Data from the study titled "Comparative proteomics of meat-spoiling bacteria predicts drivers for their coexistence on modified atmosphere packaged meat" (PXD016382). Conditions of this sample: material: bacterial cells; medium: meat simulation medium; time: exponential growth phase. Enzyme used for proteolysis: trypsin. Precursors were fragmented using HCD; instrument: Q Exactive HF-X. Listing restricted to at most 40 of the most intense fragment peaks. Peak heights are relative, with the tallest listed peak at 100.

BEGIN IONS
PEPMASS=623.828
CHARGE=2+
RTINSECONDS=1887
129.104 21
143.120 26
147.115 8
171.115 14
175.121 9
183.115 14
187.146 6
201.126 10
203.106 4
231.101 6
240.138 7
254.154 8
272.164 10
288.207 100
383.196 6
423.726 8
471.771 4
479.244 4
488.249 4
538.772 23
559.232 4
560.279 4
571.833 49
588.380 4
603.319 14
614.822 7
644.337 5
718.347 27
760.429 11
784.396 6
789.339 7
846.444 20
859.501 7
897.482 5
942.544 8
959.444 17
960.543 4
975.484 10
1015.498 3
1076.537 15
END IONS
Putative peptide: GITEKDAEDIR
Certainty: 99%
PTMs: none | Formula: C51H87N15O21 | Calculated mass: 1245.6201 Da | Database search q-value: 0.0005 | Protein match: Pyruvate kinase (pyk, A0A1D2LXA8) | Location: 170-180 | Precursor neutral mass: 1245.641 Da | Termini: one end was not made by the enzyme | Order not shown by the fragments: G1-I2, A7-D9
Ion assignments: 143.120 -> a2 | 171.115 -> b2 | 175.121 -> y1 | 203.106 -> internal-TE-CO | 231.101 -> internal-TE | 254.154 -> b3-H2O | 272.164 -> b3 | 288.207 -> y2 | 383.196 -> b4-H2O | 423.726 -> y7(2+) | 479.244 -> y8-H2O(2+) | 488.249 -> y8(2+) | 538.772 -> y9(2+) | 603.319 -> y5 | 614.822 -> precursor-H2O(2+) | 644.337 -> b6 | 718.347 -> y6 | 846.444 -> y7 | 959.444 -> b9 | 975.484 -> y8 | 1076.537 -> y9